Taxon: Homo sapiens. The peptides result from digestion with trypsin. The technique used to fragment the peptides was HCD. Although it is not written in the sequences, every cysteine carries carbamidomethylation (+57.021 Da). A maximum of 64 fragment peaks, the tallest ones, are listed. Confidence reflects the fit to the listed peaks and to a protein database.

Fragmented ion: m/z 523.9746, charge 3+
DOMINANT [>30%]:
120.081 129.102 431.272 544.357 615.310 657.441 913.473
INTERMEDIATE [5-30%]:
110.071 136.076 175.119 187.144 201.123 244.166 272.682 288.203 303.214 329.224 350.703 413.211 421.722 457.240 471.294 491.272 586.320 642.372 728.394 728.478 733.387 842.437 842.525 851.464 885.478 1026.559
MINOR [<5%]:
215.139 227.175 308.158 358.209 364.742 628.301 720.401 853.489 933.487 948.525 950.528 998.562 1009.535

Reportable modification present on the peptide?
Nope.

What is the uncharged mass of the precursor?
With 1.00728 as the proton mass, (m/z − 1.00728) × 3 = 1568.902 Da.

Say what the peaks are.
y1: 175.12
a2: 187.14
b2: 215.14
IL internal: 227.18
y4(2+): 272.68
y2: 303.21
b5(2+): 308.16
y5(2+): 329.22
y6(2+): 364.74
b7-17(2+): 413.21
b7(2+): 421.72
y3: 431.27
b8(2+): 457.24
y4: 544.36
b5: 615.31
y5: 657.44
b6: 728.39
y6: 728.48
b7: 842.44
y7: 842.53
a8: 885.48
b8: 913.47
a9: 998.56
b9-17: 1009.54
b9: 1026.56

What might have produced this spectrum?
TLRDEINAILQKR
Reliability: very high